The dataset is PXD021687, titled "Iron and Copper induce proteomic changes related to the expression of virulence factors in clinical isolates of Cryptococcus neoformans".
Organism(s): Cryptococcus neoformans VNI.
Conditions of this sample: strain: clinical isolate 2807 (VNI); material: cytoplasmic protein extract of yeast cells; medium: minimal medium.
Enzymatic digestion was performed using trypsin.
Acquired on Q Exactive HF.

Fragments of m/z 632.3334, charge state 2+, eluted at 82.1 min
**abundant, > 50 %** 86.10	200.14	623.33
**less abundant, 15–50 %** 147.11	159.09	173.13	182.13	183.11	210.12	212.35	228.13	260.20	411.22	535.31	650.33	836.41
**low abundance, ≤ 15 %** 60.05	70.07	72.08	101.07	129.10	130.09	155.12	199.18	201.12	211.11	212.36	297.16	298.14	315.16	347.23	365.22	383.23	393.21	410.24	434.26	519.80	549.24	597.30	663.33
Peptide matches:
#1 QVSLWDTSSLK (prob. 0.99)
Formula: C56H90N14O19 | Monoisotopic mass: 1262.6507 Da | Mass error: +1.2 ppm | Explained intensity: 82% | Protein match: Coronin (CNAG_05301, J9VJD9) | Protein positions: 262-272 | Residues the ladder does not order: Q1-V2
Fragment annotation: 60.05 S immonium | 72.08 V immonium | 86.10 L/I immonium | 101.07 a1 | 129.10 y1-18 | 130.09 y1-17 | 147.11 y1 | 159.09 W immonium | 173.13 internal-SL-28 | 183.11 internal-SL-18 | 200.14 a2 | 201.12 internal-SL | 210.12 b2-18 | 211.11 b2-17 | 228.13 b2 | 260.20 y2 | 297.16 b3-18 | 298.14 b3-17 | 315.16 b3 | 347.23 y3 | 410.24 b4-18 | 411.22 b4-17 | 434.26 y4 | 535.31 y5 | 597.30 b5-17 | 623.33 precursor-18^2 | 650.33 y6 | 836.41 y7